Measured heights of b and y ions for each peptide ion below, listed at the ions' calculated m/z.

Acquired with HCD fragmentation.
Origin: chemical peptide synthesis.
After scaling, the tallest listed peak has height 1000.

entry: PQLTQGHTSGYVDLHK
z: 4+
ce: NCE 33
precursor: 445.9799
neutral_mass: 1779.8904
peak_mz: [147.113, 199.132, 226.119, 256.645, 284.172, 306.179, 339.203, 381.698, 397.256, 432.222, 475.738, 504.249, 510.261, 512.283, 519.267, 578.791, 585.781, 607.302, 611.351, 721.855, 831.436, 918.468, 1019.516]
rel: [258, 131, 585, 67, 428, 90, 158, 172, 298, 153, 84, 484, 65, 1000, 119, 77, 57, 99, 238, 85, 81, 77, 51]
ann: ["y1", "y3^2+", "b2", "y4^2+", "y2", "y5^2+", "b3", "b7^2+", "y3", "b8^2+", "b9^2+", "b10^2+", "y9^2+", "y4", "y14^3+", "y10^2+", "b11^2+", "y11^2+", "y5", "y13^2+", "y7", "y8", "y9"]

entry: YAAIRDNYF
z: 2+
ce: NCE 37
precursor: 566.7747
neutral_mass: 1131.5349
peak_mz: [166.086, 235.108, 306.145, 329.150, 575.330, 690.357, 714.321, 804.400, 827.405, 898.442, 967.463, 969.479]
rel: [242, 384, 100, 53, 25, 81, 154, 471, 214, 1000, 63, 580]
ann: ["y1", "b2", "b3", "y2", "b5", "b6", "y5", "b7", "y6", "y7", "b8", "y8"]

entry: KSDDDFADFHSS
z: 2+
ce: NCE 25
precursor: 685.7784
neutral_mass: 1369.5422
peak_mz: [193.082, 216.134, 330.141, 331.161, 446.188, 477.209, 561.215, 589.741, 592.236, 633.257, 663.273, 708.284, 779.321, 810.342, 894.348, 925.369, 1040.396, 1041.416, 1155.422, 1242.455]
rel: [79, 136, 381, 213, 178, 484, 132, 1000, 103, 719, 66, 61, 62, 201, 713, 90, 161, 565, 100, 215]
ann: ["y2", "b2", "y3", "b3", "b4", "y4", "b5", "b10^2+", "y5", "b11^2+", "y6", "b6", "b7", "y7", "b8", "y8", "y9", "b9", "y10", "y11"]

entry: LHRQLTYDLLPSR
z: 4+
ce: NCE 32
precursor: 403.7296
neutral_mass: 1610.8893
peak_mz: [175.119, 180.106, 251.150, 262.151, 268.159, 324.701, 343.182, 359.204, 375.224, 407.251, 456.756, 472.288, 500.276, 514.270, 535.310, 570.812, 648.394, 749.442, 912.505, 1027.532]
rel: [265, 134, 94, 114, 14, 46, 14, 1000, 134, 23, 45, 33, 23, 619, 35, 53, 52, 26, 14, 251]
ann: ["y1", "y3^2+", "b2", "y2", "b4^2+", "b5^2+", "b8^3+", "y3", "b6^2+", "b3", "b7^2+", "y4", "y12^3+", "b8^2+", "b4", "b9^2+", "b5", "b6", "b7", "b8"]

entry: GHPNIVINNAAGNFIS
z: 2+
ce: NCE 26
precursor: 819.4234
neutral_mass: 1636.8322
peak_mz: [110.071, 195.088, 219.134, 366.202, 406.183, 480.257, 515.775, 519.267, 551.294, 579.804, 608.304, 618.336, 636.826, 679.341, 710.360, 731.420, 766.902, 793.384, 845.463, 907.427, 959.506, 1020.511, 1030.543, 1101.580, 1158.601, 1272.644, 1419.713]
rel: [7, 132, 70, 26, 19, 58, 119, 76, 83, 40, 34, 130, 222, 39, 1000, 140, 102, 11, 45, 22, 48, 16, 129, 154, 61, 100, 72]
ann: ["immonium H", "b2", "y2", "y3", "b4", "b9^2+", "b10^2+", "b5", "b11^2+", "b12^2+", "y6", "b6", "b13^2+", "y7", "b14^2+", "b7", "b15^2+", "y8", "b8", "y9", "b9", "y10", "b10", "b11", "b12", "b13", "b14"]

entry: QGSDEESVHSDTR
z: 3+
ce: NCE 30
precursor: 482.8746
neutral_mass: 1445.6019
peak_mz: [175.119, 276.167, 308.146, 357.680, 401.196, 465.717, 478.226, 530.239, 587.752, 615.284, 631.268, 659.779, 714.353, 801.385]
rel: [25, 1000, 371, 44, 206, 216, 320, 316, 176, 459, 39, 51, 42, 89]
ann: ["y1", "y2", "y5^2+", "y6^2+", "y7^2+", "y8^2+", "y4", "y9^2+", "y10^2+", "y5", "y11^2+", "y12^2+", "y6", "y7"]

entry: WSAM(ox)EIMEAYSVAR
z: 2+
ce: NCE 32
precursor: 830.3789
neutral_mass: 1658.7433
peak_mz: [175.119, 246.156, 274.119, 345.156, 345.224, 398.203, 432.257, 492.191, 595.320, 621.234, 658.305, 666.357, 734.318, 795.400, 926.440, 1039.524, 1168.567, 1315.602, 1386.639, 1473.671]
rel: [149, 114, 85, 77, 44, 13, 180, 69, 198, 66, 9, 365, 50, 407, 1000, 454, 367, 66, 51, 58]
ann: ["y1", "y2", "b2", "b3", "y3", "y7^2+", "y4", "b4", "y5", "b5", "y11^2+", "y6", "b6", "y7", "y8", "y9", "y10", "y11", "y12", "y13"]

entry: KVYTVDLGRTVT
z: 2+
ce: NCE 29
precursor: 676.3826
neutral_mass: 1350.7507
peak_mz: [120.066, 219.134, 228.171, 391.234, 430.745, 476.283, 492.282, 516.795, 533.304, 562.801, 567.319, 591.350, 612.335, 616.854, 646.388, 706.377, 761.415, 819.461, 860.484, 961.531, 1124.595, 1223.663]
rel: [26, 10, 233, 168, 17, 25, 82, 44, 194, 23, 61, 217, 9, 293, 813, 213, 923, 37, 344, 459, 1000, 301]
ann: ["y1", "y2", "b2", "b3", "y8^2+", "y4", "b4", "b9^2+", "y5", "y10^2+", "b10^2+", "b5", "y11^2+", "b11^2+", "y6", "b6", "y7", "b7", "y8", "y9", "y10", "y11"]

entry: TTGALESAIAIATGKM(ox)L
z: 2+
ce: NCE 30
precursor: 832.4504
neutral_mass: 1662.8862
peak_mz: [132.102, 203.103, 260.124, 279.137, 331.161, 407.232, 444.245, 464.254, 565.301, 573.288, 636.339, 660.320, 667.373, 731.357, 749.423, 766.903, 820.460, 844.441, 915.478, 933.544, 1004.581, 1028.562, 1091.613, 1099.599, 1200.647, 1220.656, 1333.740, 1404.777, 1461.798]
rel: [14, 178, 246, 306, 499, 154, 237, 419, 569, 145, 1000, 69, 28, 195, 364, 32, 596, 119, 165, 331, 189, 83, 476, 51, 19, 427, 215, 34, 128]
ann: ["y1", "b2", "b3", "y2", "b4", "y3", "b5", "y4", "y5", "b6", "y6", "b7", "y13^2+", "b8", "y7", "b16^2+", "y8", "b9", "b10", "y9", "y10", "b11", "y11", "b12", "b13", "y12", "y13", "y14", "y15"]

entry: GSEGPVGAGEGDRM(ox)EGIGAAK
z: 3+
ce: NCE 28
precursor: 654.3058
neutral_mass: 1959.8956
peak_mz: [145.061, 147.113, 218.150, 274.103, 289.187, 331.125, 346.208, 428.178, 459.293, 474.750, 516.314, 527.246, 532.264, 560.774, 584.267, 585.263, 625.296, 653.806, 655.305, 689.325, 717.836, 767.370, 792.392, 815.896, 844.407, 908.928, 948.493]
rel: [155, 30, 32, 122, 6, 104, 30, 11, 4, 17, 19, 64, 5, 50, 11, 3, 45, 341, 18, 178, 1000, 148, 4, 506, 571, 73, 7]
ann: ["b2", "y1", "y2", "b3", "y3", "b4", "y4", "b5", "y5", "y9^2+", "y6", "b6", "y10^2+", "y11^2+", "b7", "b13^2+", "y12^2+", "y13^2+", "b8", "y14^2+", "y15^2+", "y16^2+", "y8", "y17^2+", "y18^2+", "y19^2+", "y9"]

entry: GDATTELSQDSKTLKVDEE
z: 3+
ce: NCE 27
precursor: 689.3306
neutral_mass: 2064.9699
peak_mz: [148.060, 173.056, 244.093, 277.103, 345.140, 392.130, 446.188, 481.264, 491.198, 524.780, 575.231, 582.293, 619.293, 646.322, 688.315, 689.838, 732.377, 746.380, 775.347, 788.397, 810.902, 833.425, 861.426, 911.949, 947.468, 959.966, 961.520, 1048.552, 1163.579, 1291.638, 1378.670]
rel: [134, 161, 189, 32, 183, 27, 29, 12, 36, 95, 27, 39, 77, 62, 23, 562, 36, 503, 17, 41, 488, 77, 1000, 465, 190, 17, 23, 37, 32, 9, 26]
ann: ["y1", "b2", "b3", "y2", "b4", "y3", "b5", "y8^2+", "y4", "y9^2+", "b6", "y10^2+", "y5", "y11^2+", "b7", "y12^2+", "y6", "y13^2+", "b8", "b15^2+", "y14^2+", "y7", "y15^2+", "y16^2+", "y17^2+", "b18^2+", "y8", "y9", "y10", "y11", "y12"]

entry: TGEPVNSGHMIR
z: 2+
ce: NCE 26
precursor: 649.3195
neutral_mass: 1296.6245
peak_mz: [159.076, 175.119, 288.119, 419.243, 505.764, 570.285, 700.356, 814.399, 913.467, 1010.520]
rel: [131, 56, 106, 42, 1000, 92, 88, 212, 59, 336]
ann: ["b2", "y1", "b3", "y3", "y9^2+", "y10^2+", "y6", "y7", "y8", "y9"]

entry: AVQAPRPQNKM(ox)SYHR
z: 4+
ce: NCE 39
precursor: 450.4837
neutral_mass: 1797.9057
peak_mz: [156.593, 171.113, 175.119, 281.640, 299.171, 312.178, 355.158, 370.208, 419.205, 444.891, 475.241, 477.242, 500.921, 562.273, 588.783, 666.833, 709.309, 715.359, 750.878, 1176.558]
rel: [22, 346, 945, 30, 73, 239, 23, 19, 45, 25, 302, 61, 25, 1000, 74, 43, 177, 264, 66, 31]
ann: ["y2^2+", "b2", "y1", "y4^2+", "b3", "y2", "y5^2+", "b4", "y6^2+", "y10^3+", "y3", "y11^3+", "y12^3+", "y4", "y9^2+", "y10^2+", "y5", "y11^2+", "y12^2+", "y9"]

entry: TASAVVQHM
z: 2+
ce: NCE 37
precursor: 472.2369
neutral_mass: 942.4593
peak_mz: [150.058, 173.092, 260.124, 287.117, 331.161, 386.195, 415.176, 421.713, 430.230, 514.244, 613.313, 684.350, 771.382]
rel: [13, 1000, 229, 664, 19, 19, 100, 13, 9, 180, 103, 39, 82]
ann: ["y1", "b2", "b3", "y2", "b4", "y7^2+", "y3", "y8^2+", "b5", "y4", "y5", "y6", "y7"]